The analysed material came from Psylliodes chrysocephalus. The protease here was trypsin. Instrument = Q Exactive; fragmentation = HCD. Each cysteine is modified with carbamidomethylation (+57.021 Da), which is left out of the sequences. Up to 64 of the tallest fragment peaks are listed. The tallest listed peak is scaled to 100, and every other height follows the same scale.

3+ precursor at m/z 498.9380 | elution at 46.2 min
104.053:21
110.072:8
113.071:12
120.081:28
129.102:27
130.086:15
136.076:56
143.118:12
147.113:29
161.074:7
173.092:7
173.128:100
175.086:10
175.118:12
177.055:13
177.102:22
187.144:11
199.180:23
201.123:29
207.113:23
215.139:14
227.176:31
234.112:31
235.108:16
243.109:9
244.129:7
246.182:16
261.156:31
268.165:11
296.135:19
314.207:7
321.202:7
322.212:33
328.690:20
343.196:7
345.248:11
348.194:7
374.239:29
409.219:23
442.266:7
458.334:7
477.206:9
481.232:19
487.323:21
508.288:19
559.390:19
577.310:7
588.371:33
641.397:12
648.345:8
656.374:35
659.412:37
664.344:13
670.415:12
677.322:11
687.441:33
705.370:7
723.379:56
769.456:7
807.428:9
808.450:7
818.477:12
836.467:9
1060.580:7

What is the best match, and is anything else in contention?
1. SIYAGNAMQTLVVK (99%)

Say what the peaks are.
- y1, 147.113
- y2, 246.182
- y3, 345.248
- y3^2+, 173.128
- y4, 458.334
- y6, 687.441
- y7, 818.477
- y10, 1060.580
- b2, 201.123
- b7, 677.322
- y1-18, 129.102
- y1-17, 130.086
- y6-17, 670.415
- int(AGN), 243.109
- int(TLV), 314.207
- int(QTL), 343.196
- int(IYA), 348.194
- int(QTLV), 442.266
- M immonium, 104.053
- Y immonium, 136.076
Probable second peptide in the scan: SAHLVSAGLATLLNK, charge 3, m/z 498.96; its peaks: y2 261.156, b3 296.135, y3 374.239, b4 409.219, y4 487.323, b5 508.288, y5 588.371, y6 659.412, b8 723.379, b9 836.467